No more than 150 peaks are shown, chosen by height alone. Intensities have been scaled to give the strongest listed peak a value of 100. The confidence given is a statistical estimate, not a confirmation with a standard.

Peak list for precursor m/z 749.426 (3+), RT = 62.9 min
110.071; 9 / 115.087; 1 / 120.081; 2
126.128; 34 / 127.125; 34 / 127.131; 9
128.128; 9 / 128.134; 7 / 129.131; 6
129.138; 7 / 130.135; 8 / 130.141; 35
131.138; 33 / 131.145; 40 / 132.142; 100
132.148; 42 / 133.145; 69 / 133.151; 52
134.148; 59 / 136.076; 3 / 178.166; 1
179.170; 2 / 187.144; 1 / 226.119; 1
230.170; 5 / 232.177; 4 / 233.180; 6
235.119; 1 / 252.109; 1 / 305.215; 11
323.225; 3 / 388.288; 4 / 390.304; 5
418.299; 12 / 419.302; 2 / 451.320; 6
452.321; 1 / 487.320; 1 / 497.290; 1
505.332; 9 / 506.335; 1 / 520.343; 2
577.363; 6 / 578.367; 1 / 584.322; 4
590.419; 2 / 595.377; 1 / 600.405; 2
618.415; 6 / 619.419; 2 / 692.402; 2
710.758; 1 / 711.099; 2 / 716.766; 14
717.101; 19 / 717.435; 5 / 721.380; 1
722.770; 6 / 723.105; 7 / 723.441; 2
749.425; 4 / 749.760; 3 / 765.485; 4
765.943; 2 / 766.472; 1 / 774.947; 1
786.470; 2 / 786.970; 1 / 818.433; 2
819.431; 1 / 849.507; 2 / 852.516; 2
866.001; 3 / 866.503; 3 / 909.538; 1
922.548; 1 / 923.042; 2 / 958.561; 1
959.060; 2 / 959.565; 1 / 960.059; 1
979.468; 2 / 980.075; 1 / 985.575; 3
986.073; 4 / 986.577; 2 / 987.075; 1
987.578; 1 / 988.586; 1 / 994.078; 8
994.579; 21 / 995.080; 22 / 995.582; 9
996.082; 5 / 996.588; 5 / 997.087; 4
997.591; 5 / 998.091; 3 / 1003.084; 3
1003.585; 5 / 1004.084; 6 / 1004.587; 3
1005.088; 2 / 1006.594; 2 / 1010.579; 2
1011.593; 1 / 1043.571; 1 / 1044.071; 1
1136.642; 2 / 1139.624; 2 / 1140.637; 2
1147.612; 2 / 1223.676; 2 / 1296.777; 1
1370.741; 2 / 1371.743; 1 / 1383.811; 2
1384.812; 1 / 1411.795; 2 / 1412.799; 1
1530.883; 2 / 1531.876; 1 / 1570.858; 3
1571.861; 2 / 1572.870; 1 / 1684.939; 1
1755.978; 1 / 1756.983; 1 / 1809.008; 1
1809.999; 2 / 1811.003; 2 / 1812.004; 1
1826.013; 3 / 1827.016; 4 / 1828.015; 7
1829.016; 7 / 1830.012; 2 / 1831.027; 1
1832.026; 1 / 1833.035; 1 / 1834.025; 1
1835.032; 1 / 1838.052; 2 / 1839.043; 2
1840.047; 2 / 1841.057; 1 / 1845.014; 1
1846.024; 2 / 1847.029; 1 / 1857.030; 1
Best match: [+304.2071]-ISIFSGTEK[+304.2071]GS[+79.9663]K[+304.2071]
ID confidence: firm
Other contenders: none
Formula: C79[13C]21H168N17[15N]6O31P
Calculated monoisotopic mass: 2245.2541 Da
Intensity explained: 71%
Bonds covered: 10 of 11
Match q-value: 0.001
Protein's organism: Homo sapiens
Precursor neutral mass: 2245.256 Da
Interpreted peaks:
- 451.32: y1+
- 418.30: b1+
- 505.33: b2+
- 618.42: b3+
- 765.49: b4+
- 852.52: b5+
- 909.54: b6+
- 1010.58: b7+
- 1139.62: b8+
- 786.47: b9++
- 520.34: y2-H3PO4+
- 577.36: y3-H3PO4+
- 1296.78: y7-H3PO4+
- 1383.81: y8-H3PO4+
- 692.40: y8-H3PO4++
- 1530.88: y9-H3PO4+
- 765.94: y9-H3PO4++
- 866.00: y11-H3PO4++
- 487.32: b2-H2O+
- 600.41: b3-H2O+
- 390.30: a1+
- 590.42: a3+
- 716.77: prec-H3PO4+++
- 749.43: prec+++
- 120.08: imm(F)
- 305.22: tag ion
- 126.13: tag reporter
- 127.13: tag reporter
- 127.13: tag reporter
- 128.13: tag reporter
- 128.13: tag reporter
- 129.13: tag reporter
- 129.14: tag reporter
- 130.14: tag reporter
- 130.14: tag reporter
- 131.14: tag reporter
- 131.15: tag reporter
- 132.14: tag reporter
- 132.15: tag reporter
- 133.15: tag reporter
- 133.15: tag reporter
- 134.15: tag reporter
- 419.30: b1+ isotope
- 452.32: y1+ isotope
- 506.34: b2+ isotope
- 578.37: y3-H3PO4+ isotope
- 619.42: b3+ isotope
- 717.10: prec-H3PO4+++ isotope
- 717.44: prec-H3PO4+++ 2nd isotope
- 749.76: prec+++ isotope
- 786.97: b9++ isotope
- 866.50: y11-H3PO4++ isotope
- 1140.64: b8+ isotope
- 1384.81: y8-H3PO4+ isotope
- 1531.88: y9-H3PO4+ isotope

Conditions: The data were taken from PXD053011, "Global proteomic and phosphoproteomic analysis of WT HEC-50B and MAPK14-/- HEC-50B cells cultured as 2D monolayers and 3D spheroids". This one is from Homo sapiens. Sample details: strain: HEC-50B; material: cells; time: 12 days culture; extract: phosphopeptides (Fe-NTA enrichment); mixed conditions: wild type and MAPK14 knockout, 2D monolayer and 3D spheroid; fraction: 2. Enzymatic digestion was performed using trypsin. Peptides were fragmented with HCD and the spectra were recorded on Orbitrap Exploris 480.